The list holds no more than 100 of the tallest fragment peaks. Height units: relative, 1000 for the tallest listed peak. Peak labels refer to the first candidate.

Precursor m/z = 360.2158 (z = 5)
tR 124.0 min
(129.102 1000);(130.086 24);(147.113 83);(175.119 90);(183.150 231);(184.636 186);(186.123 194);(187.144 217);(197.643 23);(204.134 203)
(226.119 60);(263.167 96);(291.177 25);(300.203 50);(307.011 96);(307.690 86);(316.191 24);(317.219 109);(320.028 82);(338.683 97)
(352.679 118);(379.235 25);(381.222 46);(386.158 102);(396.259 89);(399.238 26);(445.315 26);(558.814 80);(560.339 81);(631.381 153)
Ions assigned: 147.113 is y(1) +K | 204.134 is y(2) +G | 317.219 is y(3) +L | 445.315 is y(4) +K | 560.339 is y(5) +D | 631.381 is y(6) +A | 316.191 is y(6) 2+ | 558.814 is y(10) 2+ | 186.123 is b(2) +GK | 396.259 is b(4) +PI | 129.102 is y(1)-H2O | 130.086 is y(1)-NH3 | 379.235 is b(4)-NH3
Candidates, best first:
1. GKPIATIKDELADKLGK [0.99]
Modified residues: none
Chemical formula: C80H141N21O25
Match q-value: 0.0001
Species: Pseudomonas putida
Observed mass: 1796.043 Da

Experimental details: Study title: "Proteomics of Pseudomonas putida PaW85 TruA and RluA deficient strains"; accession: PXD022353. The biological source of the sample is Pseudomonas putida KT2440. The sample: strain: PaW85 (KT2440 isogenic); material: whole cells; genotype: truA deletion; medium: M9 glucose + casamino acids; time: mid-log phase. Proteolytic enzyme: trypsin. Acquisition instrument: LTQ Orbitrap XL.